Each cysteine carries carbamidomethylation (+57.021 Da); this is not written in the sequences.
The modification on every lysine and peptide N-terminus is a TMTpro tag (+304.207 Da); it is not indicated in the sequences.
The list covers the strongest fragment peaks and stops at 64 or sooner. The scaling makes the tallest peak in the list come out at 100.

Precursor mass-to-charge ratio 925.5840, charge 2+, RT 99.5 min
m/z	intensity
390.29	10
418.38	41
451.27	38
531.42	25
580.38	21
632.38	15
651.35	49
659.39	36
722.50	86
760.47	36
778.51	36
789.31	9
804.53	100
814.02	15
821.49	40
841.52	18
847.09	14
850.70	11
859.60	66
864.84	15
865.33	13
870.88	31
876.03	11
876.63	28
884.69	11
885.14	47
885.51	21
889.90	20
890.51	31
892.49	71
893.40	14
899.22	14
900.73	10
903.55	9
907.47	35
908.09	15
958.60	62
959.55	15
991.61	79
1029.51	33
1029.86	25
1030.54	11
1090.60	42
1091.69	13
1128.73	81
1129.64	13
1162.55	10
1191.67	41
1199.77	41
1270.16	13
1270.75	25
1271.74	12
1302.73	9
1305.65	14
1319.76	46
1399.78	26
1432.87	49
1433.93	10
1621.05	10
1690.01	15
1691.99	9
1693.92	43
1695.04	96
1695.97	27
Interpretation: LLQTVVAVAAEK, probability 99%
Mods: only the fixed ones | Formula: C72[13C]14H150N16[15N]4O23 | Theoretical neutral mass: 1849.1534 Da | Intensity explained: 60% | Backbone bonds with an ion: 11 of 11 | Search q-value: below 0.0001
Explained peaks:
390.29	10	a1
418.38	41	b1
451.27	38	y1
531.42	25	b2
580.38	21	y2
632.38	15	?
651.35	49	y3
659.39	36	b3
722.50	86	y4
760.47	36	b4
778.51	36	?
789.31	9	?
804.53	100	?
814.02	15	?
821.49	40	y5
841.52	18	b5-H2O
847.09	14	?
850.70	11	?
859.60	66	b5
864.84	15	?
865.33	13	?
870.88	31	?
876.03	11	?
876.63	28	?
884.69	11	?
885.14	47	?
885.51	21	?
889.90	20	?
890.51	31	?
892.49	71	y6
893.40	14	y6+i
899.22	14	?
900.73	10	?
903.55	9	?
907.47	35	?
908.09	15	?
958.60	62	b6
959.55	15	b6+i
991.61	79	y7
1029.51	33	b7
1029.86	25	?
1030.54	11	?
1090.60	42	y8
1091.69	13	y8+i
1128.73	81	b8
1129.64	13	b8+i
1162.55	10	?
1191.67	41	y9
1199.77	41	b9
1270.16	13	?
1270.75	25	b10
1271.74	12	b10+i
1302.73	9	y10-NH3
1305.65	14	?
1319.76	46	y10
1399.78	26	b11
1432.87	49	y11
1433.93	10	y11+i
1621.05	10	?
1690.01	15	?
1691.99	9	?
1693.92	43	?
1695.04	96	?
1695.97	27	?

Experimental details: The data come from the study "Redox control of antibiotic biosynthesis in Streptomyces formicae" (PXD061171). The sample was prepared from Streptomyces formicae. The sample: material: whole-cell biomass; medium: SFM agar; time: 5 days growth. Enzyme: trypsin. Mass spectrometer Orbitrap Eclipse, fragmentation CID. Fragment m/z values are accurate only to about 0.5.